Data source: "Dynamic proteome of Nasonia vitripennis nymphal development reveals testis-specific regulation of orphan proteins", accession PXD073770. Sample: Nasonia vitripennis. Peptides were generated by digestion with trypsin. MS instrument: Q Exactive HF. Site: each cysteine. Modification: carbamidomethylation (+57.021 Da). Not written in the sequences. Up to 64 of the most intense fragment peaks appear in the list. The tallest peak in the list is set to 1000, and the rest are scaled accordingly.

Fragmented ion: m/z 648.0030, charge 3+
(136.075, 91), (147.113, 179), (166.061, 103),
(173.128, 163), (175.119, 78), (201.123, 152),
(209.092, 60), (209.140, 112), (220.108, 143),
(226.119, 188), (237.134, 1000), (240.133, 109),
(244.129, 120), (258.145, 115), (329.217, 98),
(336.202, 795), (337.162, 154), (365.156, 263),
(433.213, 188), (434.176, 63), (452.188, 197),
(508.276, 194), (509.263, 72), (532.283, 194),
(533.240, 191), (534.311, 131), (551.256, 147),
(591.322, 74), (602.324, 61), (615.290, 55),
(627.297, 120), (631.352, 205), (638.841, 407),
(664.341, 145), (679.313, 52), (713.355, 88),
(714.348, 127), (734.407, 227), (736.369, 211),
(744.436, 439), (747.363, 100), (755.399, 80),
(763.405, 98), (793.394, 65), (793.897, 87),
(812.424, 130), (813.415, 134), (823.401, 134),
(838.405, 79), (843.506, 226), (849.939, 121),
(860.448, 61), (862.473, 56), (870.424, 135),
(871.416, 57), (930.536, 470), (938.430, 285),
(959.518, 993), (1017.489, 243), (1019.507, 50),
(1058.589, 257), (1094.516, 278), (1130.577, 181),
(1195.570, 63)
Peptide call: DKLNNQVLFDKSTYEK
Reliability: 0.99
Next best: -
Modifications: none
Share of listed intensity explained: 19%
Cleavages seen: 10 of 15
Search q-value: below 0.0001
Source protein: 40S ribosomal protein S25 (100116025, A0A7M7LIR7)
Residues: 41-56
Measured neutral mass: 1940.987 Da
Marked peaks:
mz,ion
136.08,imm Y
147.11,y1
226.12,b2-H2O
244.13,b2
258.15,y2-H2O
329.22,a3
627.30,y5
713.36,b6
736.37,y12 2+
755.40,y6
793.39,y13 2+
793.90,y13 2+ M+1
812.42,b7
849.94,y14 2+
870.42,y7
1017.49,y8
1130.58,y9
Probable second peptide in the scan: VTGVDSPMPYTK/2 at m/z 647.82, with b2 201.12, y4 508.28, y7 823.40, y8 938.43, y10 1094.52, y11 1195.57